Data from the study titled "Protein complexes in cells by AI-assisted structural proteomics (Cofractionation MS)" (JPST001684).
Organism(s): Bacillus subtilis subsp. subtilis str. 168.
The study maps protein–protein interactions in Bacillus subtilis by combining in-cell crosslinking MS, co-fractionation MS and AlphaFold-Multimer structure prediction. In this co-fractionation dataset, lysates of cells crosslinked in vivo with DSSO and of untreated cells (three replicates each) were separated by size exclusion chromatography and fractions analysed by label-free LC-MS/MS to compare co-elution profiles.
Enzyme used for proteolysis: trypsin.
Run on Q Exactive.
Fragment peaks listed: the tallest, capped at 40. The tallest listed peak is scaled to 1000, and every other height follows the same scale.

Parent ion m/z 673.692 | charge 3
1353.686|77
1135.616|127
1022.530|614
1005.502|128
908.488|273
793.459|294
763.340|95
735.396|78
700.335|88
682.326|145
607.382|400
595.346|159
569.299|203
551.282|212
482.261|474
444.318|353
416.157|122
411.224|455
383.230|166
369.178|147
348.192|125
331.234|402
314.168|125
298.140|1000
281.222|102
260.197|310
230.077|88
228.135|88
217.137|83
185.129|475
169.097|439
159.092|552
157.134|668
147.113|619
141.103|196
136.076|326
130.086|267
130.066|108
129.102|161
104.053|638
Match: IAPAEIASMLNDWYLAIK
Assignment confidence: very strong
Next best: nothing close
Modified residues: none
Chemical formula: C94H147N21O26S
Calculated mass: 2018.0547 Da
Intensity explained: 88%
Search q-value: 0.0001
Protein match: Regulatory protein RapG (rapG, O32294)
Protein positions: 4-21
Organism: Bacillus subtilis
Precursor neutral mass: 2018.054 Da
Residues the ladder does not order: I1-A2, P3-E5, S8-M9
Peak annotations: 147.11 = y1 | 260.20 = y2 | 331.23 = y3 | 444.32 = y4 | 607.38 = y5 | 793.46 = y6 | 908.49 = y7 | 1022.53 = y8 | 1135.62 = y9 | 1353.69 = y11 | 185.13 = b2 | 482.26 = b5 | 595.35 = b6 | 129.10 = y1-H2O | 130.09 = y1-NH3 | 1005.50 = y8-NH3 | 157.13 = a2 | 141.10 = int AP-CO | 169.10 = int AP | 228.14 = int LN | 230.08 = int ND | 298.14 = int PAE | 348.19 = int YLA | 369.18 = int APAE | 411.22 = int PAEI | 416.16 = int NDW | 104.05 = immonium M | 136.08 = immonium Y | 159.09 = immonium W